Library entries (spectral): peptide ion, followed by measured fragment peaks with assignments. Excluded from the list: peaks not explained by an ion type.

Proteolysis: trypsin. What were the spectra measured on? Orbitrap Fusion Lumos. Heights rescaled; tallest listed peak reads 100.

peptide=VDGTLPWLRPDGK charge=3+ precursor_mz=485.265
129.102 23 y1-H2O
130.086 8 y1-NH3
147.113 13 y1
159.077 3 int GT
159.091 3 immonium W
187.108 18 a2
187.144 3 int TL-CO
197.128 3 int TL-H2O
204.134 16 y2
215.103 12 b2
215.140 5 int TL
256.093 15 int DGT-H2O
256.145 6 int PW-CO
274.104 21 int DGT
284.140 5 int PW
416.213 5 y4
436.235 19 y7++
475.766 4 y8-H2O++
541.315 6 y9++
553.325 5 int PWLR
572.318 7 y5
620.338 3 y11++
677.868 3 y12++
685.402 17 y6
765.405 22 int PWLRPD
871.478 34 y7
950.524 4 y8-H2O
951.508 3 y8-NH3
968.533 100 y8
1081.618 4 y9
Certainty: high, 99%

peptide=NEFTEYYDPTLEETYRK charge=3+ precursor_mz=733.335
171.113 8 int PT-CO
181.097 6 int PT-H2O
185.092 10 int DP-CO
199.107 6 int PT
203.103 10 int TE-CO
213.088 6 int DP
215.139 8 int TL
216.098 30 a2
221.130 6 int FT-CO
226.083 15 b2-H2O
231.098 15 int TE
244.093 37 b2
249.124 7 int FT
265.120 8 int TY
279.097 6 int YD
299.140 10 int YY-CO
327.135 6 int YY
391.163 13 b3
394.164 9 int TEY
442.163 10 int YYD
567.326 6 y4
568.804 27 y9++
626.323 8 y10++
696.368 19 y5
707.850 8 y11++
825.406 38 y6
904.433 6 y14++
938.496 18 y7
1039.544 12 y8
1118.587 8 y9-H2O
1136.599 100 y9
1251.622 32 y10
1414.683 20 y11
1577.752 7 y12
Certainty: high, 99%

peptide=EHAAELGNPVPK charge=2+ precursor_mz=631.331
129.102 50 y1-H2O
130.086 10 y1-NH3
147.113 21 y1
226.156 22 y2-H2O
239.114 14 a2
244.166 100 y2
249.098 33 b2-H2O
267.109 46 b2
338.148 32 b3
440.285 17 y4
520.218 13 b5-H2O
538.229 17 b5
622.320 28 p-H2O++
651.316 16 b6
708.327 14 b7
804.361 29 b8-H2O
822.377 43 b8
924.515 24 y9
995.552 37 y10
1018.483 15 b10
Certainty: high, 99%